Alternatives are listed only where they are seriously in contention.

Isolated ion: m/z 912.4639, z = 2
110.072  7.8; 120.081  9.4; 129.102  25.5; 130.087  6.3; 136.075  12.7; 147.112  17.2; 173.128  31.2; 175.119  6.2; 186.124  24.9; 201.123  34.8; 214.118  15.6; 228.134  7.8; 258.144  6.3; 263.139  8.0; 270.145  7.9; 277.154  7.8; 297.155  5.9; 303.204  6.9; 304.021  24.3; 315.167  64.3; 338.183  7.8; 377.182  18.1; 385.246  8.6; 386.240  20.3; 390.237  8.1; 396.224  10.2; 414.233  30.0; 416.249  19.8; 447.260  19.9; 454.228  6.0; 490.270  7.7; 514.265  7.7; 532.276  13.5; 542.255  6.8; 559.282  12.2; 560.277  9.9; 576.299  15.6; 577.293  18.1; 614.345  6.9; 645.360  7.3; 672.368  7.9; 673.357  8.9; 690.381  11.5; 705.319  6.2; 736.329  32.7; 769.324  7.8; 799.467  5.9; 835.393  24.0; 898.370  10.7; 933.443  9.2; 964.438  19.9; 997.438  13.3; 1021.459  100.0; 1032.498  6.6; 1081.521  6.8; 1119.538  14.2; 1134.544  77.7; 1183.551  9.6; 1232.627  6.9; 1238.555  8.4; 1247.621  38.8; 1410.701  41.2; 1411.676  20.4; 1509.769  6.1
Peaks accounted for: 147.11 = y1, 303.20 = y3, 390.24 = y4, 447.26 = y5, 576.30 = y6, 736.33 = y7, 835.39 = y8, 964.44 = y9, 1021.46 = y10, 1134.54 = y11, 1247.62 = y12, 1410.70 = y13, 1509.77 = y14, 201.12 = b2, 315.17 = b3, 414.23 = b4, 577.29 = b5, 690.38 = b6, 129.10 = y1-H2O, 130.09 = y1-NH3, 297.16 = b3-H2O, 396.22 = b4-H2O, 559.28 = b5-H2O, 560.28 = b5-NH3, 672.37 = b6-H2O, 673.36 = b6-NH3, 173.13 = a2, 386.24 = a4, 186.12 = internal NV-CO, 214.12 = internal NV, 228.13 = internal LN, 263.14 = internal VY, 277.15 = internal YI, 377.18 = internal NVY, 136.08 = imm. Y
Potential peptides:
1) SLNVYIIGEVC(cam)EGSGVK [high]
Formula: C79H130N20O27S
Calculated monoisotopic mass: 1822.9135 Da
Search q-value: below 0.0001
Species: Helicobacter cinaedi
Order not shown by the fragments: S1-L2, G15-V16

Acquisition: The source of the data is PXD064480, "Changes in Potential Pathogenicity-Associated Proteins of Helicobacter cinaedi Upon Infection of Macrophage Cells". The sample was sourced from Helicobacter cinaedi CCUG 18818 = ATCC BAA-847. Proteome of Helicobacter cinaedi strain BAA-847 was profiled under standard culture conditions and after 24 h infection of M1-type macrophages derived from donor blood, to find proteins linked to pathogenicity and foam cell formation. Recorded for this sample: strain: ATCC BAA-847. Proteins were proteolysed with trypsin. The instrument in this experiment was Q Exactive HF.